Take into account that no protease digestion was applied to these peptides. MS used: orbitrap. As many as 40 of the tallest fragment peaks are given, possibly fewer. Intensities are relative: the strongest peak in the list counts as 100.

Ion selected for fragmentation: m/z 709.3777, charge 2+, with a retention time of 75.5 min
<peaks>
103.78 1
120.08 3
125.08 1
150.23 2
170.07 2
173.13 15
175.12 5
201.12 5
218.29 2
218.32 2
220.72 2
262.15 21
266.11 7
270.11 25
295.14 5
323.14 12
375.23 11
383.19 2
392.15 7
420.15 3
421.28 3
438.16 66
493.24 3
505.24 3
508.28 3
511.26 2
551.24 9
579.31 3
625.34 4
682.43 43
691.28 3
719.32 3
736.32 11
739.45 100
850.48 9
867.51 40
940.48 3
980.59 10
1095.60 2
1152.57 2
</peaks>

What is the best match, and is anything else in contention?
[-17.0265]-QGPGDLQGPPIISR, probability 0.99

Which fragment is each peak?
y7 = 739.45; b5 = 438.16; y6 = 682.43; y8 = 867.51; internal PGD = 270.11; y2 = 262.15; internal IS-CO = 173.13; b4 = 323.14; b8 = 736.32; y3 = 375.23; y9 = 980.59; b6 = 551.24; y8-NH3 = 850.48; b3 = 266.11; internal IS = 201.12; y1 = 175.12; a4 = 295.14; y12^2+ = 625.34; b5-H2O = 420.15; internal PPII = 421.28; internal PGDL = 383.19

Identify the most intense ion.
The ion y7 gives the peak at m/z 739.45; it corresponds to the last 7 residues (GPPIISR), charge 1+.

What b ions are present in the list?
b3, b4, b5, b6 and b8.

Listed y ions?
y1, y2, y3, y6, y7, y8, y9 and y12.